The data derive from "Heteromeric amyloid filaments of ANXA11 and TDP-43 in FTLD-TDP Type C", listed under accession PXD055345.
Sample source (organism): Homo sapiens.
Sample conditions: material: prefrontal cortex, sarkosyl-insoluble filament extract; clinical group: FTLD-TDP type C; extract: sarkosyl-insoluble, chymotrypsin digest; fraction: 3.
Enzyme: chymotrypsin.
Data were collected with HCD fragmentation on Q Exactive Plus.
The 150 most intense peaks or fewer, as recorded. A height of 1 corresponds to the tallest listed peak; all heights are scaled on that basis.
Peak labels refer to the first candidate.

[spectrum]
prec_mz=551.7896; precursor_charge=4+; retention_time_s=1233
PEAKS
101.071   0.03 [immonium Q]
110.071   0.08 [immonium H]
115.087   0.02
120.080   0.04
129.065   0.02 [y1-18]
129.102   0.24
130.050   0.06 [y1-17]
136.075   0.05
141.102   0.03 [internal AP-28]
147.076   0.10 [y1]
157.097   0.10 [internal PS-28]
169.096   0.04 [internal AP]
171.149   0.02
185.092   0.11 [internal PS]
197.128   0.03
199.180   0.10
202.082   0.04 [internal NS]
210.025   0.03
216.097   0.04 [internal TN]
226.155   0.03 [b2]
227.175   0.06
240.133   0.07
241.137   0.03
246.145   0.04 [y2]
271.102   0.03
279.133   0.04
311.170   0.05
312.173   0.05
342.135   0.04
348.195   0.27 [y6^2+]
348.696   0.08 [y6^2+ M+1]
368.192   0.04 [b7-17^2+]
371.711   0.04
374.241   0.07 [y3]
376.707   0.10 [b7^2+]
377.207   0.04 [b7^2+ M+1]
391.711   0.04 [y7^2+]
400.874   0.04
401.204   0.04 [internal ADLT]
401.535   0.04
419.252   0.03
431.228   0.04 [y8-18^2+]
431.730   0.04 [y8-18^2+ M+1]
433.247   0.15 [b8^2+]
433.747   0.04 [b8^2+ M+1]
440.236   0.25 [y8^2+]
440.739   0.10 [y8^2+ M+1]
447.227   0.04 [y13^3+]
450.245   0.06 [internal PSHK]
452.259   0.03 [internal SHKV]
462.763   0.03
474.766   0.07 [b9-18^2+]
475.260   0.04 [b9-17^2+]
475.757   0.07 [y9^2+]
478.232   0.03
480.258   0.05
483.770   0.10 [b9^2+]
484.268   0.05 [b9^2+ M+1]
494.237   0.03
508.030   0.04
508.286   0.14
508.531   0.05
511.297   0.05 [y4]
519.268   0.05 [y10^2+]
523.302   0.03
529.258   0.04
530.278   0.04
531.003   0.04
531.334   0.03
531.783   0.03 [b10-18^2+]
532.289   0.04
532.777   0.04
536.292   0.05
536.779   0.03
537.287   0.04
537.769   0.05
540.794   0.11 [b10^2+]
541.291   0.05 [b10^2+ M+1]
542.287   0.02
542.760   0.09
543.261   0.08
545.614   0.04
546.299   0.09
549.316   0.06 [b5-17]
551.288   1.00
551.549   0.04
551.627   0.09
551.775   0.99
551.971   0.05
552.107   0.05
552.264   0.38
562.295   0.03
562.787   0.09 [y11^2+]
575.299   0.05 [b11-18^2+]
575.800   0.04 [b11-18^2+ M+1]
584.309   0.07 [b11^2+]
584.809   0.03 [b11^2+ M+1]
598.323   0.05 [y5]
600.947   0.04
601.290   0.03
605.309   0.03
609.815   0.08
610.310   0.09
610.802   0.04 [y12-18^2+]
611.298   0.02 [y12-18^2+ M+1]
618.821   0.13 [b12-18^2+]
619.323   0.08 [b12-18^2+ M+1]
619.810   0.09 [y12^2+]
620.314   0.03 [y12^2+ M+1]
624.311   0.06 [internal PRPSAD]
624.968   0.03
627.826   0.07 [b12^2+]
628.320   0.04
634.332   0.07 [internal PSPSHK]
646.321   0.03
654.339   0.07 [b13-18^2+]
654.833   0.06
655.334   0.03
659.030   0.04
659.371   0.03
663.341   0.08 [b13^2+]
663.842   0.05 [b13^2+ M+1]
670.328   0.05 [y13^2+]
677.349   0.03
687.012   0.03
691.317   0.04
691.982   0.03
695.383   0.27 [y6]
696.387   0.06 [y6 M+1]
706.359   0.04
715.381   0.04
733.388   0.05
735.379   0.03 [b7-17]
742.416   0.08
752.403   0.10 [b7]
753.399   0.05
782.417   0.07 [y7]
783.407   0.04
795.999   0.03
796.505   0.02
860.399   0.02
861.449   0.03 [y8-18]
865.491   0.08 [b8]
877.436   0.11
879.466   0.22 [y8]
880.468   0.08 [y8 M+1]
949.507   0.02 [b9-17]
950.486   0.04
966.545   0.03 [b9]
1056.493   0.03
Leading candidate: KPRPSADLTNSSAPSPSHKVQ
ID confidence: secure
Calculated mass: 2203.1345 Da; Share of listed intensity explained: 46%; Bond coverage: 15 of 20; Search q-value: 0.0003; Precursor neutral mass: 2203.129 Da